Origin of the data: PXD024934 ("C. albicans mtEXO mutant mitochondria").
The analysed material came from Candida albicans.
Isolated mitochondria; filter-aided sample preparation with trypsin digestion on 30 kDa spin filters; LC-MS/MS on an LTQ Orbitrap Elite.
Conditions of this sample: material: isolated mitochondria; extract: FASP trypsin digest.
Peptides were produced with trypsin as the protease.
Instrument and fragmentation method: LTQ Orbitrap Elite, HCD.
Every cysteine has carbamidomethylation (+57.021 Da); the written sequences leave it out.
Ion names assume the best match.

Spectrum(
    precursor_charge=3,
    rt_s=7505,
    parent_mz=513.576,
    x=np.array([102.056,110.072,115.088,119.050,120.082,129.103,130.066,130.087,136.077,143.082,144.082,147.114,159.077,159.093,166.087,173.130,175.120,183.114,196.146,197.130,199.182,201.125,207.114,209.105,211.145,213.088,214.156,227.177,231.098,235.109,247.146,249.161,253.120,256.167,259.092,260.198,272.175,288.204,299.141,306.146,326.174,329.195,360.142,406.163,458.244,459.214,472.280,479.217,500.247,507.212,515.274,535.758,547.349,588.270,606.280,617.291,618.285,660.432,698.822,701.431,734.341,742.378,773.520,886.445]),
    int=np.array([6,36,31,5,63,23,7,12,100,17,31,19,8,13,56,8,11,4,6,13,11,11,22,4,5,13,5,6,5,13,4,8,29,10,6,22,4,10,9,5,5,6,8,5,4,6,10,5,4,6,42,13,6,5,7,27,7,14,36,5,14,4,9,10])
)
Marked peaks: 136.077: imm(Y); 120.082: imm(F); 515.274: y4; 698.822: y11++; 115.088: a2; 617.291: y10++; 207.114: internal AY-CO; 143.082: b2; 734.341: y12++; 235.109: internal AY; 535.758: y9++; 159.093: imm(W); 201.125: internal IS; 175.120: y1; 173.130: internal IS-CO; 329.195: y3; 306.146: b3; 479.217: y8++; 183.114: internal IS-H2O; 272.175: y2
Ranked matches:
  AAYYISFGEWGPR with a sodium ion in place of a proton (+21.982 Da) (unlocalised) [fairly confident, 90%]
Precursor neutral mass: 1537.706 Da